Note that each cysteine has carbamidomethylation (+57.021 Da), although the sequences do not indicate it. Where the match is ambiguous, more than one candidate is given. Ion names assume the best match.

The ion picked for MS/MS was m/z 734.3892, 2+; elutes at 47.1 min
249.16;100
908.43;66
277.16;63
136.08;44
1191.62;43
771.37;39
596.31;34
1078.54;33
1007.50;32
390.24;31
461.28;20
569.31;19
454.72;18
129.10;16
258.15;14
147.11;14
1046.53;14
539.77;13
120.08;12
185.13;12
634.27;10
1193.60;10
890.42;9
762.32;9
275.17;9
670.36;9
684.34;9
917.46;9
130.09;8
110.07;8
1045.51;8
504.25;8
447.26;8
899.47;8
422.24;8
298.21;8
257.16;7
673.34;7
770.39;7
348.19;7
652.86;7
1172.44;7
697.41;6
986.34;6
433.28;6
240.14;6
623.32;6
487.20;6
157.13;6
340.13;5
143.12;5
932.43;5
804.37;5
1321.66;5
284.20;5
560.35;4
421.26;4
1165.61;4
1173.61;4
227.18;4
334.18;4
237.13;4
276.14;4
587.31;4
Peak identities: y1 147.11, y2 275.17, y3 422.24, y4 569.31, y5 684.34, y6 771.37, y7 908.43, y7 2+ 454.72, y8 1007.50, y8 2+ 504.25, y9 1078.54, y9 2+ 539.77, y10 1191.62, y10 2+ 596.31, y11 2+ 652.86, b2 277.16, b3 390.24, b4 461.28, b5 560.35, b6 697.41, b8 899.47, b10 1193.60, b11 1321.66, y1-H2O 129.10, y1-NH3 130.09, y2-H2O 257.16, y2-NH3 258.15, y7-H2O 890.42, y10-H2O 1173.61, y10-H2O 2+ 587.31, a2 249.16, a4 433.28, a10 1165.61, int. LA-CO 157.13, int. LA 185.13, int. IL 227.18, int. VH 237.13, int. FQ 276.14, int. LAV 284.20, int. ILA 298.21, int. HSD 340.13, int. LAVH 421.26, int. HSDF 487.20, immonium H 110.07, immonium F 120.08, immonium Y 136.08
Best match: YILAVHSDFFQK (confident)
Calculated mass: 1466.7558 Da
Matched intensity: 86%
Protein match: Inhibitor of Bruton tyrosine kinase (IBTK, Q9P2D0)
Protein's organism: Homo sapiens
Neutral mass: 1466.764 Da

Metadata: Source organism: Homo sapiens. Peptides were produced with trypsin as the protease. Note that fragmentation was by HCD.